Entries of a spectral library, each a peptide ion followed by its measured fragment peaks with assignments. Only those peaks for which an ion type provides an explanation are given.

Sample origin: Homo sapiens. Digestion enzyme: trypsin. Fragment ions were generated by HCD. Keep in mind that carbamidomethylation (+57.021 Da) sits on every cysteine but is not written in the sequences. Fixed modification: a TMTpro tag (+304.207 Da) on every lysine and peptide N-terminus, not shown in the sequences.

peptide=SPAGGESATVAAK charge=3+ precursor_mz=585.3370
305.216 393 whole tag
392.247 495 b1+
451.321 904 y1+
522.358 847 y2+
560.337 559 b3+
593.395 999 y3+
617.359 254 b4+
674.380 522 b5+
803.422 594 b6+
Estimated confidence: near certain, 99%

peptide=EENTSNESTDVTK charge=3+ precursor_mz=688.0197
199.071 48 int. ES-H2O
202.082 56 int. SN
217.083 68 int. ES
226.082 75 int. EN-H2O
244.093 113 int. EN
305.216 87 whole tag
331.125 47 int. SNE
434.258 144 b1+
451.321 434 y1+
552.368 999 y2+
563.298 221 b2+
651.436 198 y3+
677.343 415 b3+
750.395 68 a4+
760.376 71 b4-H2O+
766.463 174 y4+
778.390 233 b4+
837.432 62 a5+
847.412 130 b5-H2O+
865.422 270 b5+
867.514 63 y5+
954.546 51 y6+
979.465 181 b6+
1108.508 100 b7+
Estimated confidence: near certain, 99%